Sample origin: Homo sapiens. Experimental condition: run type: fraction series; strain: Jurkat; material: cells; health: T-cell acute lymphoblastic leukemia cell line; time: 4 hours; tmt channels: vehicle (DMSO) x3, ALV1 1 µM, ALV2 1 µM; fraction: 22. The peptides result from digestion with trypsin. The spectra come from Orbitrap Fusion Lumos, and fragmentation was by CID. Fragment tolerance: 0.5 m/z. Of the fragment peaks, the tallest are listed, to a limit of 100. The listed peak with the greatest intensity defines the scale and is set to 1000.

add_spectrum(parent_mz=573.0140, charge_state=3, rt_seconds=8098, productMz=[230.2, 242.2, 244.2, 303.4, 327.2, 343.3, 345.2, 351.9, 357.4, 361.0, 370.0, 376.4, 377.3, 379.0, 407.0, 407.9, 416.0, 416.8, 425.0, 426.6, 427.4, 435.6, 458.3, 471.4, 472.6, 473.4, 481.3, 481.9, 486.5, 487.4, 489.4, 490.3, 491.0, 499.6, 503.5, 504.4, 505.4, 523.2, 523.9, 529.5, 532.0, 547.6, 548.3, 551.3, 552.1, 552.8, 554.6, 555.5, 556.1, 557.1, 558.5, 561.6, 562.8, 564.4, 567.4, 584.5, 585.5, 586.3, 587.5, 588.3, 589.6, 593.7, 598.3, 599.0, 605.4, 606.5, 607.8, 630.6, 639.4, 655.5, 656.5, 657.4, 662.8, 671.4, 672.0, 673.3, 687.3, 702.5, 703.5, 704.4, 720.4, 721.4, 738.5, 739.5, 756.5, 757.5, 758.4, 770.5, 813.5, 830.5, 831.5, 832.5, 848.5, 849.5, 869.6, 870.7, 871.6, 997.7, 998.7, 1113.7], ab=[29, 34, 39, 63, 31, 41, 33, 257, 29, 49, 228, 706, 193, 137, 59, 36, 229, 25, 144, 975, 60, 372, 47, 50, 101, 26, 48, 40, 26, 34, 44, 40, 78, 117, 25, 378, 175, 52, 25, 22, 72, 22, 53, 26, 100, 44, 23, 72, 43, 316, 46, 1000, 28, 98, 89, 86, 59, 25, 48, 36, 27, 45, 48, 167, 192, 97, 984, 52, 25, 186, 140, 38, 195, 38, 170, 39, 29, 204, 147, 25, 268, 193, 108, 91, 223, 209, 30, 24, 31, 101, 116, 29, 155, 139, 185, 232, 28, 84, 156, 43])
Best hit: (+229.16)-AGLLATLQDTQK(+229.16) 99%
Chemical formula: C70[13C]8H135N17[15N]2O23
Theoretical neutral mass: 1716.0187 Da
Matched intensity: 54%
Bonds covered: 9 of 11
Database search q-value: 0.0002
From protein: Protein bicaudal D homolog 2 (BICD2, Q8TD16)
Organism: Homo sapiens
Neutral mass: 1716.020 Da
Peak assignments:
  370.0 b_6-H2O^2
  376.4 y_1
  377.3 y_1 isotope
  379.0 b_6^2
  425.0 y_5^2
  426.6 b_7-H2O^2
  435.6 b_7^2
  471.4 b_3
  481.3 y_6^2
  487.4 y_2-NH3
  499.6 b_8^2
  504.4 y_2
  532.0 y_7^2
  557.1 b_9^2
  584.5 b_4
  605.4 y_3
  606.5 y_3 isotope
  607.8 b_10^2
  655.5 b_5
  702.5 y_4-H2O
  720.4 y_4
  738.5 b_6-H2O
  756.5 b_6
  830.5 y_5-H2O
  831.5 y_5-NH3
  832.5 y_5-NH3 isotope
  848.5 y_5
  869.6 b_7
  997.7 b_8